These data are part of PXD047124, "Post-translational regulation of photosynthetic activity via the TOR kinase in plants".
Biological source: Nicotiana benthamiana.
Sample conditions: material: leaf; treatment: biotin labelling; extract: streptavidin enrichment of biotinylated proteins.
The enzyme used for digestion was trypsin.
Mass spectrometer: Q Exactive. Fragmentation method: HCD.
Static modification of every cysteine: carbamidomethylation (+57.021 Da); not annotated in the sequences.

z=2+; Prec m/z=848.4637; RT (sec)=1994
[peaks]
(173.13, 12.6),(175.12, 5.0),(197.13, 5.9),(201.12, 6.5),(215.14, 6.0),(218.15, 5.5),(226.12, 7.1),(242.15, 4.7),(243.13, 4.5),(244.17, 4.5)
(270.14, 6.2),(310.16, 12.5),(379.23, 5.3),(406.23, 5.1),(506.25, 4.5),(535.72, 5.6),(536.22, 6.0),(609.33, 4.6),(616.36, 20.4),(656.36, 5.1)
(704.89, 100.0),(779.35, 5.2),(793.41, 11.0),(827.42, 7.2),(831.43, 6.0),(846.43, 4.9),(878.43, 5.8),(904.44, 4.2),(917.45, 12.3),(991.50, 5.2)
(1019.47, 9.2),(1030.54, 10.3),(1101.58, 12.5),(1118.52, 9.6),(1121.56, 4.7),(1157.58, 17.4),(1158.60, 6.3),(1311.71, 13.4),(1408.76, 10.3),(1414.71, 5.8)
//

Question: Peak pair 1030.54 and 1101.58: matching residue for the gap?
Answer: Taking the difference yields 71.04, in agreement with alanine (A), residue mass 71.04.

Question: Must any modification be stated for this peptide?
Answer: None to report.

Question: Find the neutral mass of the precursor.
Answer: 1694.913 Da, obtained as 2 × (m/z − 1.00728).

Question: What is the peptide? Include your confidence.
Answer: TSVPPIAIADDPITSAK
Match probability: 99%

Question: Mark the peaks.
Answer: {"197.13": "int VP", "201.12": "y2-NH3", "215.14": "int IT", "218.15": "y2", "270.14": "b3-H2O", "379.23": "int PPIA", "406.23": "y4", "616.36": "y6", "656.36": "y13²⁺", "704.89": "y14²⁺", "846.43": "y8", "917.45": "y9", "1030.54": "y10", "1101.58": "y11", "1311.71": "y13", "1408.76": "y14"}

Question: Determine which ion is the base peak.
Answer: Peak m/z 704.89 -> y14²⁺: the last 14 residues (PPIAIADDPITSAK), charge 2+.

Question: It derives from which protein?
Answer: Uncharacterized protein LOC104235495 (LOC104235495, A0A1U7XM61, Nicotiana sylvestris), residues 100 to 116; the same sequence is also encoded elsewhere (other genes: 1).

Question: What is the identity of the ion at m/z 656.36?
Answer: Assignment for m/z 656.36: y13²⁺, i.e. the last 13 residues (PIAIADDPITSAK), charge 2+.

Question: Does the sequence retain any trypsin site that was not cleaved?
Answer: None were missed.